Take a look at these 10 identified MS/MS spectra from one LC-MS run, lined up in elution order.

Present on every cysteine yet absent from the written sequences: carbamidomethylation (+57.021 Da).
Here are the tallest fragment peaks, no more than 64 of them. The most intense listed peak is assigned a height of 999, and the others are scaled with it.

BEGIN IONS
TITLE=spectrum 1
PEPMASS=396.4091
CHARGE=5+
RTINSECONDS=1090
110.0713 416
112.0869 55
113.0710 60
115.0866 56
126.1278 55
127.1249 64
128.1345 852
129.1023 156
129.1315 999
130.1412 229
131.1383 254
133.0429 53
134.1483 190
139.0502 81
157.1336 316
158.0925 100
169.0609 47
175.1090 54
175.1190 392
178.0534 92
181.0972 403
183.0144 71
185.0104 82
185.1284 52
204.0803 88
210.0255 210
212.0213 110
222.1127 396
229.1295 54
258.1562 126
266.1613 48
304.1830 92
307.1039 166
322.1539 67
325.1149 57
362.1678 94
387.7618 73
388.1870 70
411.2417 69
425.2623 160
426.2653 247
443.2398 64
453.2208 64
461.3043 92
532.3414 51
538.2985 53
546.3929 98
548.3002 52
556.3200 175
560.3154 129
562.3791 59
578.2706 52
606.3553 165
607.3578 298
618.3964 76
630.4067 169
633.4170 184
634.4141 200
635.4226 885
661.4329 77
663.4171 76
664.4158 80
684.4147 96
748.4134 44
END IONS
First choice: NNHRSNVTAVHKANIM[+15.9949]R (probable)
PTMs: oxidation on M16
Calculated mass: 1977.0075 Da
Precursor error: +0.8 ppm
Backbone bonds with an ion: 6 of 16
Protein: Isocitrate dehydrogenase [NAD] subunit alpha, mitochondrial (Idh3a, Q9D6R2)
Peak annotations:
- 110.0713: Imm-H
- 175.1190: y1
- 556.3200: y5-CH4SO
- 258.1562: y2-CH4SO
- 158.0925: y1-NH3
- 684.4147: y6-CH4SO
- 362.1678: b6²⁺
- 411.2417: y7-CH4SO²⁺
- 322.1539: y2
- 443.2398: y7²⁺
- 453.2208: b8-H2O²⁺
- 112.0869: Imm-R-NH3
- 538.2985: y14³⁺
- 748.4134: y6

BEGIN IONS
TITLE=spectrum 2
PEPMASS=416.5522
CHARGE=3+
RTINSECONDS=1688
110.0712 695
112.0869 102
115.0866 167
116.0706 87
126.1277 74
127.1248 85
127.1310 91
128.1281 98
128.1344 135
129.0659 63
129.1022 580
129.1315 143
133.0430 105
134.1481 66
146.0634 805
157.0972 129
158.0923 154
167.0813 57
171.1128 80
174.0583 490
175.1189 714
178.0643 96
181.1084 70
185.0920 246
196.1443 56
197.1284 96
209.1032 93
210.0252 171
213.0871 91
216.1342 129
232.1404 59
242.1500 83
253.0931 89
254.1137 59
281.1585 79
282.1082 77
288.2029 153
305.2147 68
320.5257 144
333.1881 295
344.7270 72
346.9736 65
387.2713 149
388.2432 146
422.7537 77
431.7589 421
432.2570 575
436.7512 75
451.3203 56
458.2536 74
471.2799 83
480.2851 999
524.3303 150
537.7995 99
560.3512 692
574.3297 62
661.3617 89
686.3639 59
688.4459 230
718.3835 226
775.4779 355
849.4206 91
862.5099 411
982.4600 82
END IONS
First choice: [+42.0106]-MDPSSKKVTGR (secure)
PTMs: acetylation on the N-terminus
Calculated mass: 1246.6340 Da
Precursor error: +0.6 ppm
Backbone bonds with an ion: 10 of 10
Protein: Solute carrier family 2, facilitated glucose transporter member 1 (Slc2a1, P17809)
Peak annotations:
- 480.2851: y9²⁺
- 146.0634: a1
- 175.1189: y1
- 560.3512: y5
- 432.2570: y4
- 174.0583: b1
- 431.7589: y8²⁺
- 862.5099: y8
- 775.4779: y7
- 333.1881: y3
- 185.0920: internal PS
- 688.4459: y6
- 158.0923: y1-NH3
- 388.2432: y7²⁺
- 320.5257: y9³⁺
- 157.0972: internal PS-CO
- 216.1342: internal SK
- 112.0869: Imm-R-NH3
- 537.7995: y10²⁺
- 213.0871: internal DP
- 471.2799: y9-H2O²⁺
- 422.7537: y8-H2O²⁺
- 344.7270: y6²⁺
- 232.1404: y2
- 167.0813: internal PS-H2O

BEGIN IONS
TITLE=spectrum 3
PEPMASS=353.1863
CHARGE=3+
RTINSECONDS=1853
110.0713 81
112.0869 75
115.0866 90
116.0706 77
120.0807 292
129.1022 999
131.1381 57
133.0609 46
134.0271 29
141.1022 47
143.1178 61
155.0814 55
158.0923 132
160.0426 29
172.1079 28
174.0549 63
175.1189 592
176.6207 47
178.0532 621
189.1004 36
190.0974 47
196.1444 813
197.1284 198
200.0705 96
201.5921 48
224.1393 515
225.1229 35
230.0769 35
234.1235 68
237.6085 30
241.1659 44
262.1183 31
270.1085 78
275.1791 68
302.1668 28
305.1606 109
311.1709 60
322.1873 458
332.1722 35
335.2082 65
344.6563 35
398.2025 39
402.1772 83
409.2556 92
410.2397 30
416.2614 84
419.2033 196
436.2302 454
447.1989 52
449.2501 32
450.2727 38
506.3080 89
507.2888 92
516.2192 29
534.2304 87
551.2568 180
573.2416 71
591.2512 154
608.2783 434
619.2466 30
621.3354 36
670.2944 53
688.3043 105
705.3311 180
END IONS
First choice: [-17.0265]-QLKPGDNFR (secure)
PTMs: cyclisation to pyroglutamate on the N-terminus
Calculated mass: 1056.5352 Da
Precursor error: +1.7 ppm
Backbone bonds with an ion: 7 of 8
Protein: Titin (Ttn, A2ASS6)
Peak annotations:
- 175.1189: y1
- 322.1873: y2
- 436.2302: y3
- 608.2783: y5
- 120.0807: Imm-F
- 197.1284: a2
- 419.2033: y3-NH3
- 551.2568: y4
- 705.3311: y6
- 591.2512: y5-NH3
- 158.0923: y1-NH3
- 305.1606: y2-NH3
- 688.3043: y6-NH3
- 507.2888: b5
- 534.2304: y4-NH3
- 270.1085: internal PGD
- 112.0869: Imm-R-NH3
- 234.1235: internal NF-CO
- 335.2082: b3-H2O
- 155.0814: internal PG
- 398.2025: internal KPGD
- 450.2727: b4
- 230.0769: internal DN
- 344.6563: y6-NH3²⁺
- 225.1229: b2
- 262.1183: internal NF

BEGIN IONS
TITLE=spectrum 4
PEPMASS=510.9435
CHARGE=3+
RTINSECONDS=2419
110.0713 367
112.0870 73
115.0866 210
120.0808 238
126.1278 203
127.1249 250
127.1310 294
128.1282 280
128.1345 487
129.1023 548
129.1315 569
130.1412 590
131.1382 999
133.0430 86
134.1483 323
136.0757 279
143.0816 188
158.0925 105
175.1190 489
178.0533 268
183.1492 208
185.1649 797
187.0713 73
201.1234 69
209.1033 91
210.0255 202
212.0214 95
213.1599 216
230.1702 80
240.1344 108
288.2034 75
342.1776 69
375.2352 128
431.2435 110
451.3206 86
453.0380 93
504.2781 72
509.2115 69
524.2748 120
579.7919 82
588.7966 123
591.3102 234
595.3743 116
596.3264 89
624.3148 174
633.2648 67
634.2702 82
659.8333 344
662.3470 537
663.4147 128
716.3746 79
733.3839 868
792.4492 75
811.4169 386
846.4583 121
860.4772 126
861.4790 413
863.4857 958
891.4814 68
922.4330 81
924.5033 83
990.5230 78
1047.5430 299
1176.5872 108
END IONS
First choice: VIAAEGEKAASESLR (secure)
PTMs: none
Calculated mass: 1529.8049 Da
Precursor error: +2.4 ppm
Backbone bonds with an ion: 14 of 14
Protein: Podocin (Nphs2, Q91X05)
Peak annotations:
- 733.3839: y7
- 185.1649: a2
- 662.3470: y6
- 175.1190: y1
- 861.4790: y8
- 659.8333: y13²⁺
- 1047.5430: y10
- 591.3102: y5
- 213.1599: b2
- 624.3148: y12²⁺
- 375.2352: y3
- 588.7966: y11²⁺
- 524.2748: y10²⁺
- 431.2435: y8²⁺
- 1176.5872: y11
- 158.0925: y1-NH3
- 579.7919: y11-H2O²⁺
- 716.3746: y14²⁺
- 990.5230: y9
- 288.2034: y2
- 112.0870: Imm-R-NH3
- 504.2781: y4

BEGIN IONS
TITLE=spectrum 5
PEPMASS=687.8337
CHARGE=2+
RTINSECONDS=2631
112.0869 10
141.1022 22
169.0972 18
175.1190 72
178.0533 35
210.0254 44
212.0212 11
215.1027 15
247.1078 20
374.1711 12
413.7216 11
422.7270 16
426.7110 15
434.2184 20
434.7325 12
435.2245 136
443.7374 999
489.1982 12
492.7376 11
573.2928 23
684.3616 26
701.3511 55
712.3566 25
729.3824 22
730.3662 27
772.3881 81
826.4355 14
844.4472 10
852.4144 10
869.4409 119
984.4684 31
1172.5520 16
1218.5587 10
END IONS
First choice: [-17.0265]-QYVDPAQRCVR (probable)
PTMs: cyclisation to pyroglutamate on the N-terminus
Calculated mass: 1373.6510 Da
Precursor error: +1.3 ppm
Backbone bonds with an ion: 4 of 10
Protein: Methyltransferase-like 26 (Mettl26, Q9DCS2)
Peak annotations:
- 443.7374: y7²⁺
- 435.2245: y7-NH3²⁺
- 869.4409: y7-NH3
- 772.3881: y6-NH3
- 175.1190: y1
- 701.3511: y5-NH3
- 984.4684: y8-NH3
- 712.3566: internal PAQRCV
- 573.2928: y4-NH3
- 141.1022: internal PA-CO
- 247.1078: a2
- 434.2184: y3
- 169.0972: internal PA
- 215.1027: internal VD
- 374.1711: b3
- 489.1982: b4
- 492.7376: y8-NH3²⁺
- 112.0869: Imm-R-NH3

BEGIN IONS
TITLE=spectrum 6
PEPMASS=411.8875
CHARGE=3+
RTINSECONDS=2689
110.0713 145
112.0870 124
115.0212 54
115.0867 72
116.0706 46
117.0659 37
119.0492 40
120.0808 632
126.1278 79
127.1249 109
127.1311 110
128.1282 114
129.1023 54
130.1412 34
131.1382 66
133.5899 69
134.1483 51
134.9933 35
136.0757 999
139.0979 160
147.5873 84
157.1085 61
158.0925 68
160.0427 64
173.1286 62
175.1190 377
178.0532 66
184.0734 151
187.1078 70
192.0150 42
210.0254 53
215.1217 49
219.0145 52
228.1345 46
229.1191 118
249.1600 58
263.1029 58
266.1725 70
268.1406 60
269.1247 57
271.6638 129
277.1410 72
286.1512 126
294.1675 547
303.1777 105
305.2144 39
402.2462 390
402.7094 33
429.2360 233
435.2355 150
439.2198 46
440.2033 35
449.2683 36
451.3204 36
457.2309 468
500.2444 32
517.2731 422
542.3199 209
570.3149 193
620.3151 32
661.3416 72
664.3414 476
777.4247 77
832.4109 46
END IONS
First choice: RHYLFDVQR (secure)
PTMs: none
Calculated mass: 1232.6414 Da
Precursor error: -0.6 ppm
Backbone bonds with an ion: 7 of 8
Protein: ATP synthase peripheral stalk subunit b, mitochondrial (Atp5pb, Q9CQQ7)
Peak annotations:
- 136.0757: Imm-Y
- 120.0808: Imm-F
- 294.1675: b2
- 664.3414: y5
- 457.2309: b3
- 517.2731: y4
- 402.2462: y3
- 175.1190: y1
- 429.2360: a3
- 542.3199: a4
- 570.3149: b4
- 110.0713: Imm-H
- 286.1512: y2-NH3
- 112.0870: Imm-R-NH3
- 229.1191: b3²⁺
- 303.1777: y2
- 147.5873: b2²⁺
- 777.4247: y6
- 277.1410: b2-NH3
- 266.1725: a2
- 158.0925: y1-NH3
- 157.1085: y1-H2O
- 263.1029: internal FD
- 832.4109: b6
- 439.2198: b3-H2O
- 228.1345: internal VQ
- 440.2033: b3-NH3
- 500.2444: y4-NH3

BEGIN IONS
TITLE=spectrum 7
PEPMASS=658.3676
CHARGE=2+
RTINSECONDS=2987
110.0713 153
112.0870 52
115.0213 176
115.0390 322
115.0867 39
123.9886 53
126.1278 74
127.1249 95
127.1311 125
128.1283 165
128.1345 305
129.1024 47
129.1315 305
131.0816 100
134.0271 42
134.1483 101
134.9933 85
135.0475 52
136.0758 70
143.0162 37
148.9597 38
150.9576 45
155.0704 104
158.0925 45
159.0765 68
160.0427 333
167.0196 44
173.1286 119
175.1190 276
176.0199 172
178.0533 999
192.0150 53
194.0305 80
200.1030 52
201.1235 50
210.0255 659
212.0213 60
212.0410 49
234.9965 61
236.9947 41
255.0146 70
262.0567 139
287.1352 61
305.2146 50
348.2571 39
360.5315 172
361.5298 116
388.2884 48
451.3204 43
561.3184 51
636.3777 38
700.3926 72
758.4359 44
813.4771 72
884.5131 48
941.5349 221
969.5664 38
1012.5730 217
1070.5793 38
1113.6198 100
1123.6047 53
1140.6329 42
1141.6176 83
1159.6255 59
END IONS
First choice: SAQAGAIRLAMAR (probable)
PTMs: none
Calculated mass: 1314.7190 Da
Precursor error: +1.2 ppm
Backbone bonds with an ion: 5 of 12
Protein: Small ribosomal subunit protein uS9m (Mrps9, Q9D7N3)
Peak annotations:
- 175.1190: y1
- 941.5349: y9-NH3
- 1012.5730: y10-NH3
- 131.0816: a2
- 1113.6198: a12
- 1141.6176: b12
- 700.3926: y6-NH3
- 813.4771: y7-NH3
- 159.0765: b2
- 287.1352: b3
- 1123.6047: b12-H2O
- 112.0870: Imm-R-NH3
- 561.3184: y5
- 884.5131: y8-NH3
- 158.0925: y1-NH3
- 1140.6329: y11-NH3
- 1070.5793: b11

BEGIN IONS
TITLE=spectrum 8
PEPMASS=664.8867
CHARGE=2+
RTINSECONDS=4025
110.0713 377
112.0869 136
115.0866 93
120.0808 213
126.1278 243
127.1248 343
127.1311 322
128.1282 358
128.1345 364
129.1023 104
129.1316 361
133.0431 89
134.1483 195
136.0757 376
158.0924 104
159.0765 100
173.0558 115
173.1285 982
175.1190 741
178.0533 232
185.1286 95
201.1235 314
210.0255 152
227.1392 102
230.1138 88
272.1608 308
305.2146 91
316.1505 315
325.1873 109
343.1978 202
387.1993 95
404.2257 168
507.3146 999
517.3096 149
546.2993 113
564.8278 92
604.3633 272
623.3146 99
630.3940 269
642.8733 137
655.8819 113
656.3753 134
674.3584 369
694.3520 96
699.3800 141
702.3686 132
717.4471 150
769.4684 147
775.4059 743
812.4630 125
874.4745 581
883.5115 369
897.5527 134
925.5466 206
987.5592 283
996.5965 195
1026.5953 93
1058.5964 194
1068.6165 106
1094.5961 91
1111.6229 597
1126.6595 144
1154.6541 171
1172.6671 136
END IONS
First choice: SIDLNRLITQR (secure)
PTMs: none
Calculated mass: 1327.7572 Da
Precursor error: +1.2 ppm
Backbone bonds with an ion: 7 of 10
Peak annotations:
- 507.3146: y8²⁺
- 173.1285: a2
- 175.1190: y1
- 1111.6229: y9-NH3
- 883.5115: y7-NH3
- 316.1505: b3
- 201.1235: b2
- 630.3940: y5
- 925.5466: b8
- 343.1978: internal ITQ
- 996.5965: y8-NH3
- 1154.6541: b10
- 404.2257: y3
- 517.3096: y4
- 769.4684: y6-NH3
- 1126.6595: a10
- 699.3800: b6
- 112.0869: Imm-R-NH3
- 656.3753: prec-NH3²⁺
- 897.5527: a8
- 812.4630: b7
- 655.8819: prec-H2O²⁺
- 325.1873: internal ITQ-H2O
- 158.0924: y1-NH3
- 387.1993: y3-NH3
- 1026.5953: b9
- 564.8278: y9²⁺
- 230.1138: internal TQ

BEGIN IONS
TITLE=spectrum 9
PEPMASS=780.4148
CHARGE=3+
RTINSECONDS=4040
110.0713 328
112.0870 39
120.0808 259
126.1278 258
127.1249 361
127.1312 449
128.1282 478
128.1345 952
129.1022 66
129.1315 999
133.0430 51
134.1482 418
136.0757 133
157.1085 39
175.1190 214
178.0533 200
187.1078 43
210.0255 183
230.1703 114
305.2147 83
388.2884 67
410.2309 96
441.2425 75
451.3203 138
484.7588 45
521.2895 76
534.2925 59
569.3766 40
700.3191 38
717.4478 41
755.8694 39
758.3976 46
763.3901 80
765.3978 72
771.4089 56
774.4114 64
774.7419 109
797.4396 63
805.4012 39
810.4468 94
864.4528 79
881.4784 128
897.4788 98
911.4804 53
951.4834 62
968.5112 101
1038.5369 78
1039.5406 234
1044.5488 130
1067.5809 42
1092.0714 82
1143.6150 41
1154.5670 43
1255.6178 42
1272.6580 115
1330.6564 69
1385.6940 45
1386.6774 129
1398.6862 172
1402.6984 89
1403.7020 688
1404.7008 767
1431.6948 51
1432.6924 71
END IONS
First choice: RPLSIQDSFVEVSPVCPRPR (probable)
PTMs: only the fixed ones
Calculated mass: 2338.2216 Da
Precursor error: +0.4 ppm
Backbone bonds with an ion: 9 of 19
Protein: Semaphorin-4B (Sema4b, Q62179)
Peak annotations:
- 120.0808: Imm-F
- 175.1190: y1
- 1044.5488: b9
- 881.4784: y7
- 1272.6580: b11
- 774.7419: prec-NH3³⁺
- 968.5112: y8
- 897.4788: b8
- 810.4468: b7
- 1092.0714: y19²⁺
- 864.4528: y7-NH3
- 441.2425: y7²⁺
- 765.3978: y13²⁺
- 774.4114: prec-H2O³⁺
- 951.4834: y8-NH3
- 534.2925: y9²⁺
- 133.0430: Imm-C(cam)
- 484.7588: y8²⁺
- 1067.5809: y9
- 1143.6150: b10
- 157.1085: y1-H2O
- 112.0870: Imm-R-NH3

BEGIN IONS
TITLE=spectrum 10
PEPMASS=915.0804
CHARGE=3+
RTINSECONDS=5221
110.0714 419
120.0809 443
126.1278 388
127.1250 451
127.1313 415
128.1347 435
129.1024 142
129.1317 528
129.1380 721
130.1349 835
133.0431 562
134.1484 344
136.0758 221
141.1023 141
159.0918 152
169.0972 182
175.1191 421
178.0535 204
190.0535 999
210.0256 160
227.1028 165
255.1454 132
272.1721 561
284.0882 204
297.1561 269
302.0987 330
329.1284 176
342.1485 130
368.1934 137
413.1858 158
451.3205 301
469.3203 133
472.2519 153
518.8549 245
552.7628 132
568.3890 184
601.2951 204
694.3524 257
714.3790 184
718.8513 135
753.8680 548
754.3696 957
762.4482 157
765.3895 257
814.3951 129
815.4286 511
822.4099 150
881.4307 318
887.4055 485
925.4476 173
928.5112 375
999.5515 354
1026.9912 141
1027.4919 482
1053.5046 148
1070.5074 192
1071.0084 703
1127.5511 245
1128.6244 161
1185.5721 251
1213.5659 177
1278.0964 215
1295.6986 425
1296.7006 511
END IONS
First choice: [+42.0106]-M[+15.9949]EGDLSGFNIDAPRWDQCTFLGR (probable)
PTMs: acetylation on the N-terminus and oxidation on M1
Calculated mass: 2742.2166 Da
Precursor error: +1.0 ppm
Backbone bonds with an ion: 6 of 22
Protein: Sideroflexin-2 (Sfxn2, Q925N2)
Peak annotations:
- 190.0535: b1
- 754.3696: y12²⁺ 13C
- 133.0431: Imm-C(cam)
- 753.8680: y12²⁺
- 120.0809: Imm-F
- 175.1191: y1
- 881.4307: y7
- 1070.5074: y18²⁺
- 159.0918: Imm-W
- 1026.9912: y17²⁺

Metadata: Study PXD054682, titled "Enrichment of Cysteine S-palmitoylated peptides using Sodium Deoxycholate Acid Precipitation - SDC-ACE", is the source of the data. Species in the dataset: Acyrthosiphon pisum and Mus musculus. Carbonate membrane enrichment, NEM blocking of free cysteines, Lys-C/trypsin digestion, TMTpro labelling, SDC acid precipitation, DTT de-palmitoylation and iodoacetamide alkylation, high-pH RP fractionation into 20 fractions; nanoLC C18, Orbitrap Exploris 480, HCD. Sample details: material: tissue membrane protein fraction (pooled TMT mix of six tissues); tmt channels: kidney, heart, brain, liver, brown adipose tissue, white adipose tissue (2 replicates each), tissue mixture; extract: SDC-ACE enriched de-palmitoylated peptides; method: TMTpro labelling, high pH RP fractionation, Orbitrap Exploris 480, HCD; fraction: high pH fraction 02. Protein digestion was performed with trypsin. Spectra were acquired by HCD fragmentation.